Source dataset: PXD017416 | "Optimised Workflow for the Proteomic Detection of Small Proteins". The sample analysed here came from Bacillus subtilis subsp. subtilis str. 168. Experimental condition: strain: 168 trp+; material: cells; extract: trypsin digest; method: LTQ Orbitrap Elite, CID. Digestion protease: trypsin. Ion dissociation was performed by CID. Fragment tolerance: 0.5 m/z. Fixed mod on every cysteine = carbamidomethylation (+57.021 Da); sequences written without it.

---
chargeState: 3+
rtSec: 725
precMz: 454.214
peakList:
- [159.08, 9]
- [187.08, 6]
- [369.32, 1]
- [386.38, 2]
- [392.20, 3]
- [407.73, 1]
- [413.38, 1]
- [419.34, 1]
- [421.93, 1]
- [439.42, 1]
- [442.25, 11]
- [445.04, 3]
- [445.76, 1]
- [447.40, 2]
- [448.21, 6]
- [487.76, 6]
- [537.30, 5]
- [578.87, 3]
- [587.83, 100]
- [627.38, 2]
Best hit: SVTVCHTESGQR (90%)
Calculated mass: 1359.6201 Da
Matched intensity: 84%
Backbone bonds with an ion: 4 of 11
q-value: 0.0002
Species: Bacillus subtilis
Measured neutral mass: 1359.620 Da
Matched peaks: 447.40 y4; 487.76 y8++; 537.30 y9++; 587.83 y10++; 392.20 y10+++; 187.08 b2; 578.87 y10-H2O++; 159.08 a2; 448.21 parent-H2O+++